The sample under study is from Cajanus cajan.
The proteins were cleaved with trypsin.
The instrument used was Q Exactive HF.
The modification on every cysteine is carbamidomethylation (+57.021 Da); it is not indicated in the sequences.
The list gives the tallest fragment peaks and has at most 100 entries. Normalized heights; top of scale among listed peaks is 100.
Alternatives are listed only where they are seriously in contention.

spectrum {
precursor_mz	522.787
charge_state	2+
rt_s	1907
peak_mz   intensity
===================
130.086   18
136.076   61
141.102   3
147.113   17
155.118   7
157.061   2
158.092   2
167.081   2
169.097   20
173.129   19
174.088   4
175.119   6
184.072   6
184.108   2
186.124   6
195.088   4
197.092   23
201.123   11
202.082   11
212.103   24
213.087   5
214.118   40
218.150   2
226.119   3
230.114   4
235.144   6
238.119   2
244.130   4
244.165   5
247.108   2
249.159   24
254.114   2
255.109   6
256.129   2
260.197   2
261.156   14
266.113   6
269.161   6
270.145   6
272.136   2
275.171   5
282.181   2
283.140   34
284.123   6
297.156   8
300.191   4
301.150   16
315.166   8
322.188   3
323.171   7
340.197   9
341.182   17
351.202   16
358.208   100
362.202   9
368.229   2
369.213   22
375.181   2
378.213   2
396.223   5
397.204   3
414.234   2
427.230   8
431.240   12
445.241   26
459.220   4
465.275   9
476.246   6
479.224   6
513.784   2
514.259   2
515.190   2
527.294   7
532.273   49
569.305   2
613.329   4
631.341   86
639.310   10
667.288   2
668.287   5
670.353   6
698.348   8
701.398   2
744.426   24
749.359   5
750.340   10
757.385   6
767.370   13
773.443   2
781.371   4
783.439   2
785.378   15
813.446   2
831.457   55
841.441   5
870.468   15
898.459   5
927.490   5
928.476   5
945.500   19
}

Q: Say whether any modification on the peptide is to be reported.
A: No.

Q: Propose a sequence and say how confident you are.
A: VNSIVSSPNK - 0.99

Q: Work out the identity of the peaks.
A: 130.086 y1-17 | 147.113 y1 | 173.129 internal-SI-28 | 174.088 internal-NS-28 | 184.072 internal-NS-18 | 184.108 internal-PN-28 | 186.124 a2 | 197.092 b2-17 | 201.123 internal-SI | 202.082 internal-NS | 212.103 internal-PN | 214.118 b2 | 244.130 y2-17 | 261.156 y2 | 282.181 internal-SIV-18 | 283.140 b3-18 | 284.123 b3-17 | 297.156 internal-NSI-18 | 300.191 internal-SIV | 301.150 b3 | 315.166 internal-NSI | 340.197 y3-18 | 341.182 y3-17 | 358.208 y3 | 396.223 b4-18 | 397.204 b4-17 | 414.234 b4 | 427.230 y4-18 | 445.241 y4 | 513.784 parent-18^2+ | 514.259 y5-18 | 532.273 y5 | 613.329 y6-18 | 631.341 y6 | 744.426 y7 | 813.446 y8-18 | 831.457 y8 | 870.468 a9 | 898.459 b9 | 927.490 y9-18 | 928.476 y9-17 | 945.500 y9

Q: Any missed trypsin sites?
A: None present.